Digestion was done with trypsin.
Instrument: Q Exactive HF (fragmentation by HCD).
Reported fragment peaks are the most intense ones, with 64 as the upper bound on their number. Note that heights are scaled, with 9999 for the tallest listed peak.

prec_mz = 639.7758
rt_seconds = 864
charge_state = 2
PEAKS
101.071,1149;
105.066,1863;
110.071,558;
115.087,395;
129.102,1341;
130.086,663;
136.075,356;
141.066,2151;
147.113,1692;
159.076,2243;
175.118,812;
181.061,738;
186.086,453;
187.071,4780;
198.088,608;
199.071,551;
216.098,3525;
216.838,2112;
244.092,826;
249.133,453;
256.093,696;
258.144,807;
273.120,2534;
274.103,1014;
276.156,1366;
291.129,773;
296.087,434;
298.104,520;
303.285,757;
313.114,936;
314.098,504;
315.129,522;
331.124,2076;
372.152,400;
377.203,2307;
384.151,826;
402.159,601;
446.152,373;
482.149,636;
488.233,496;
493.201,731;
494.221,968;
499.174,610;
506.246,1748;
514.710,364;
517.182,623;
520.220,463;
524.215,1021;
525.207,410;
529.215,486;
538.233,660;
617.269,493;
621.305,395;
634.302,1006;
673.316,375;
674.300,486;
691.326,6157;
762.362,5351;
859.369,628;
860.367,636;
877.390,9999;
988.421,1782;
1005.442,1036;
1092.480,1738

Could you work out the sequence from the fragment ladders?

Since the precursor at m/z 639.7758 has charge 2+, its neutral mass is 1277.537 Da.

The y-ion series, read from the C-terminus, with a start of 19.018 (water plus a proton):
y1 147.113: +128.095 = K
y2 276.156: +129.043 = E
y3 377.203: +101.047 = T
y4 506.246: +129.043 = E
y5 634.302: +128.056 = Q
y6 691.326: +57.024 = G
y7 762.362: +71.036 = A
y8 877.390: +115.028 = D
y9 1005.442: +128.052 = Q
y10 1092.480: +87.038 = S
Spacing between the final y ion and MH+: 186.06 = a gap that may be W, or A + D, or E + G (this step gives no order)

Take a proton (1.007) as the start and read the b series from the N-terminus:
b ion 187.071: +186.064 = a gap that may be W, or A + D, or E + G (this step gives no order)
b ion 274.103: +87.032 = S
b ion 402.159: +128.056 = Q

These steps get as far as (186.064 Da)SQDAGQETEK, leaving the gaps open.

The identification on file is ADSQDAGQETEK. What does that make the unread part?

The gap of 186.064 is AD, calculated 186.064.
Whole peptide: calculated 1277.537 Da, measured 1277.537.

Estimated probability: 99%
Ion assignments: 101.07 (imm. Q) | 129.10 (y1-H2O) | 130.09 (y1-NH3) | 147.11 (y1) | 159.08 (a2) | 186.09 (internal GQ) | 187.07 (b2) | 198.09 (internal SQ-H2O) | 216.10 (internal SQ) | 244.09 (internal QD) | 256.09 (b3-H2O) | 258.14 (y2-H2O) | 274.10 (b3) | 276.16 (y2) | 313.11 (internal DSQ-H2O) | 315.13 (internal QDA) | 331.12 (internal DSQ) | 372.15 (internal QDAG) | 377.20 (y3) | 384.15 (b4-H2O) | 402.16 (b4) | 446.15 (internal DSQD) | 488.23 (y4-H2O) | 494.22 (y9-H2O++) | 499.17 (b5-H2O) | 506.25 (y4) | 538.23 (y10-NH3++) | 634.30 (y5) | 673.32 (y6-H2O) | 674.30 (y6-NH3) | 691.33 (y6) | 762.36 (y7) | 860.37 (y8-NH3) | 877.39 (y8) | 988.42 (y9-NH3) | 1005.44 (y9) | 1092.48 (y10)